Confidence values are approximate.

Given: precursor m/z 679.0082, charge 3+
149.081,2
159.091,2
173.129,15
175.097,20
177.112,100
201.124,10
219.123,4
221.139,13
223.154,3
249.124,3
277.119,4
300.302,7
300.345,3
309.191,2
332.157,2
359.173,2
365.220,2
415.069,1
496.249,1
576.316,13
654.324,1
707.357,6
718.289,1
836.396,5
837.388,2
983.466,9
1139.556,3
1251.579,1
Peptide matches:
1. TVIWNGPQGVFEMPNFAK 0.90
Mass error: -0.3 ppm
Explained intensity: 29%
Backbone bonds with an ion: 7 of 17
Order not fixed by the main ion series: T1-V2, I3-Q8, G9-V10, P14-N15, F16-K18
Labelled peaks:
- 365.220: y_3
- 576.316: y_5
- 707.357: y_6
- 836.396: y_7
- 983.466: y_8
- 1139.556: y_10
- 201.124: b_2
- 654.324: b_6-NH3
- 173.129: a_2
- 359.173: int PNF
- 159.091: Imm-W

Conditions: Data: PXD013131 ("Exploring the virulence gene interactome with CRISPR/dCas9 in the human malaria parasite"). Organism(s): Plasmodium falciparum 3D7. Sample details: strain: 3D7. Protease for the digest: trypsin. Instrument: Q Exactive HF-X (fragmentation by HCD).